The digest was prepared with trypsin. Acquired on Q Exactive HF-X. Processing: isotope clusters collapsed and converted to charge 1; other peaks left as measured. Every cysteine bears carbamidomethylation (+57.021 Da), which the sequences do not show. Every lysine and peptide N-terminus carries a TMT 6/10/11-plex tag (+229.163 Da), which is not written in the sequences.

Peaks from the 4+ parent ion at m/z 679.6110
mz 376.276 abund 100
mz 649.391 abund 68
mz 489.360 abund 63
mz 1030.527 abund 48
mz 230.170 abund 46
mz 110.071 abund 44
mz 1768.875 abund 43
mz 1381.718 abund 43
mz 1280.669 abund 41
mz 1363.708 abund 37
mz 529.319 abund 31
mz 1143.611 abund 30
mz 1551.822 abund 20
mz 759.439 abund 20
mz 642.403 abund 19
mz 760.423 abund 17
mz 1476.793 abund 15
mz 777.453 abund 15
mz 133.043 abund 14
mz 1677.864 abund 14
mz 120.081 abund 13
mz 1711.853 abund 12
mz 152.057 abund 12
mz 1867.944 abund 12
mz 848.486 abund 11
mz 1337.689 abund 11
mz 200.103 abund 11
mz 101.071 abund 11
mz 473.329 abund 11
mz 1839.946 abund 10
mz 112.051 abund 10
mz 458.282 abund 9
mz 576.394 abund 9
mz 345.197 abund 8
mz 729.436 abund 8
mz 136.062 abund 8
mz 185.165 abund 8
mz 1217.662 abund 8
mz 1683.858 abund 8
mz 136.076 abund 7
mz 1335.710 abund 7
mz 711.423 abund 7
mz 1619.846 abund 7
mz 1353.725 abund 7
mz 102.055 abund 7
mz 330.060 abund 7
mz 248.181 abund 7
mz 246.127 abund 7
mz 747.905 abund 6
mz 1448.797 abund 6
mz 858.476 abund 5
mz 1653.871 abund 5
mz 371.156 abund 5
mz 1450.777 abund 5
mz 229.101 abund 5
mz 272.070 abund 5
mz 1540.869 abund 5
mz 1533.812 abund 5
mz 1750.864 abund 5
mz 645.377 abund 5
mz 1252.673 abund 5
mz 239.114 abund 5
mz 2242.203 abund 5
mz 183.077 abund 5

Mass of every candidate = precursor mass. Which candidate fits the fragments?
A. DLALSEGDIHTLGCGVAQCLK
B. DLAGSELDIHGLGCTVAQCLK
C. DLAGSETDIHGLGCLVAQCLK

Option: A; peptide: DLALSEGDIHTLGCGVAQCLK.

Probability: 0.99
Ions assigned: imm. Q (101.071), imm. E (102.055), imm. H (110.071), imm. C(cam) (133.043), int. AQ (200.103), tag ion (230.170), int. HT (239.114), b1 (345.197), y1 (376.276), b2 (458.282), y2 (489.360), b3 (529.319), b4 (642.403), y3 (649.391), b5-H2O (711.423), b5 (729.436), b12(2+) (747.905), y4-H2O (759.439), y4-NH3 (760.423), y4 (777.453), y5 (848.486), b6 (858.476), b8 (1030.527), b9 (1143.611), a10 (1252.673), b10 (1280.669), a11 (1353.725), b11-H2O (1363.708), b11 (1381.718), b12-H2O (1476.793), b13-H2O (1533.812), b13 (1551.822), a14 (1683.858), b14 (1711.853), b15-H2O (1750.864), b15 (1768.875), y15-H2O (1839.946), b16 (1867.944)